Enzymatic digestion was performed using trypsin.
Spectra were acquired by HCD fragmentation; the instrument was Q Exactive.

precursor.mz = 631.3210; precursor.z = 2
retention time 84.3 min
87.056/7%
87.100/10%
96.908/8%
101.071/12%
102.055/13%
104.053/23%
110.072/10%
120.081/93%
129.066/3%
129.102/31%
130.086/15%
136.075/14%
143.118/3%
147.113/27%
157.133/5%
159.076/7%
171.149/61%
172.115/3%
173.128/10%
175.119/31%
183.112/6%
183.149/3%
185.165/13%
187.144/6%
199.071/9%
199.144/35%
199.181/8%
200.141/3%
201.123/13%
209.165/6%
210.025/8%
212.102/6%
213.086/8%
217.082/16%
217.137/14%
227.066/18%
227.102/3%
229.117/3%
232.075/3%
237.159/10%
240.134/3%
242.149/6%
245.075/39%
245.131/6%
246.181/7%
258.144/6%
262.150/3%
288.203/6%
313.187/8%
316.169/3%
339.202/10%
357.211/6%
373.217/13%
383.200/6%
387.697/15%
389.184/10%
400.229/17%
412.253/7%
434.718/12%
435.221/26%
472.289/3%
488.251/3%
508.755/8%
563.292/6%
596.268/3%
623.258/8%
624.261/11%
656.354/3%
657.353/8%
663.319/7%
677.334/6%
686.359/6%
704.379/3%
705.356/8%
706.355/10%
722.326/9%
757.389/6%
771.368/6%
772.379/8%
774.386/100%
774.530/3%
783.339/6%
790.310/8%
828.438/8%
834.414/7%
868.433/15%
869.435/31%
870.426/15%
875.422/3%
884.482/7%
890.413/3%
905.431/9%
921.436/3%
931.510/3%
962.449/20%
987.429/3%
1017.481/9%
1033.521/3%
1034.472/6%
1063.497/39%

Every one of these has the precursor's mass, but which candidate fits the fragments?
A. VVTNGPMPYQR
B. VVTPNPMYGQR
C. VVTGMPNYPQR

Option C. Tally of matched b and y ions: 5 for A, 4 for B and 12 for C.

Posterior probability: 99%
Peaks accounted for: 175.12 y(1) +R, 400.23 y(3) +PQ, 563.29 y(4) +Y, 677.33 y(5) +N, 774.39 y(6) +P, 387.70 y(6)++, 905.43 y(7) +M, 962.45 y(8) +G, 1063.50 y(9) +T, 199.14 b(2) +VV, 357.21 b(4) +TG, 488.25 b(5) +M, 383.20 y(3)-NH3, 339.20 b(4)-H2O, 171.15 a(2), 240.13 internal VTG-H2O, 258.14 internal VTG, 389.18 internal YPQ, 87.06 immonium N, 101.07 immonium Q, 104.05 immonium M, 136.08 immonium Y